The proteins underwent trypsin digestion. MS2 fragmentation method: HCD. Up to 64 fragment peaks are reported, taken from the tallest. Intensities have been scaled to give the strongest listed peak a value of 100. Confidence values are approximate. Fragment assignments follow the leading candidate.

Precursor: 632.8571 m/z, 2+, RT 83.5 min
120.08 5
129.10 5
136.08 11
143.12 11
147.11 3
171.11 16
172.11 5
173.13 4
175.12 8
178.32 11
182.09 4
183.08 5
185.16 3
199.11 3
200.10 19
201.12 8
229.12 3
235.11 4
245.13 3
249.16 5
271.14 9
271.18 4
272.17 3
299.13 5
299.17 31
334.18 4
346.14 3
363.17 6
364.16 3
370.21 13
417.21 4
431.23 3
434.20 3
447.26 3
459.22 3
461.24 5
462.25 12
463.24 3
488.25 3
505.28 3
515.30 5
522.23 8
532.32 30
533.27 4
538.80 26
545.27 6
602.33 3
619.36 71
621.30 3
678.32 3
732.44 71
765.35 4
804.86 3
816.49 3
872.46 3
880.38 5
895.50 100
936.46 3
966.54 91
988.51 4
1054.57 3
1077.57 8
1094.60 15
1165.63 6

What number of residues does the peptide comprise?
Peptide length = 11 residues.

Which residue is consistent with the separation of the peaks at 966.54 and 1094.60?
That is a gap of 128.06, so it matches glutamine (Q) (residue mass 128.06).

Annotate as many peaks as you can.
175.12 y1
532.32 y4
619.36 y5
732.44 y6
895.50 y7
966.54 y8
1094.60 y9
1165.63 y10
171.11 b2
299.17 b3
370.21 b4
533.27 b5
515.30 y4-17
602.33 y5-17
1077.57 y9-17
538.80 y9-18(2+)
143.12 a2
271.18 a3
505.28 a5
172.11 internal AQ-28
173.13 internal IS-28
200.10 internal AQ
201.12 internal IS
235.11 internal AY
245.13 internal PF
271.14 internal AQA
363.17 internal QAY
434.20 internal AQAY
120.08 F immonium
136.08 Y immonium

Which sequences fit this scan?
VAQAYISPFIR
ID confidence: 99%

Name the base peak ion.
The peak at m/z 895.50 is the ion y7, which here means the last 7 residues (YISPFIR), charge 1+.

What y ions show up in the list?
y1, y4, y5, y6, y7, y8, y9 and y10.